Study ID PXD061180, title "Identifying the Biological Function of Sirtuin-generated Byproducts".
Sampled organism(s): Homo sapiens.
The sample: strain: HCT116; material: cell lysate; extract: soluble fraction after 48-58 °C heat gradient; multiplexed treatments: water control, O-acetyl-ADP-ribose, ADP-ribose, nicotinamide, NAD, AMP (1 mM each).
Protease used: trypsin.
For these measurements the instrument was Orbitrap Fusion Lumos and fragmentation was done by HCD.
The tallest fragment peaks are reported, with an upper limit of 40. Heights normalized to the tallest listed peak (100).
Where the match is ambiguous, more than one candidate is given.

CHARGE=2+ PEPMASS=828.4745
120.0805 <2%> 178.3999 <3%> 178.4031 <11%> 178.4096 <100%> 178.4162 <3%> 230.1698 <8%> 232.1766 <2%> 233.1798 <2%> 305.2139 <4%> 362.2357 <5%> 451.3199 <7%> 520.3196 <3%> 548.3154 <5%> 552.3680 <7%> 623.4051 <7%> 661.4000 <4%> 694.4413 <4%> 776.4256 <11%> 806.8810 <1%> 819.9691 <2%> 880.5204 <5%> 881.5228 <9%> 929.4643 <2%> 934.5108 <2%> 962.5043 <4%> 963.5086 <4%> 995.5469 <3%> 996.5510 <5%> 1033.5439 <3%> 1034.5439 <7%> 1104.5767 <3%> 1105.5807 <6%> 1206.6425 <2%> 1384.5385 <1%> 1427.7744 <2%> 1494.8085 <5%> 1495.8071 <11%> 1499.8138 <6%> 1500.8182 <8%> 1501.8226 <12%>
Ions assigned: 305.2139 (whole tag), 362.2357 (b1), 451.3199 (y1), 520.3196 (a2), 548.3154 (b2), 552.3680 (y2), 623.4051 (y3), 661.4000 (b3), 694.4413 (y4), 776.4256 (b4), 880.5204 (y5), 934.5108 (a5), 962.5043 (b5), 963.5086 (b5 M+1), 995.5469 (y6), 1033.5439 (b6), 1104.5767 (b7)
Peptide: [TMTpro]-GWIDWAATK[TMTpro]
Estimated confidence: high, 99%
Mods: a TMTpro tag on the N-terminus and a TMTpro tag on K9
Molecular formula: C66[13C]14H120N14[15N]4O19
Theoretical neutral mass: 1654.9328 Da
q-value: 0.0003
Organism: Homo sapiens
Measured neutral mass: 1654.934 Da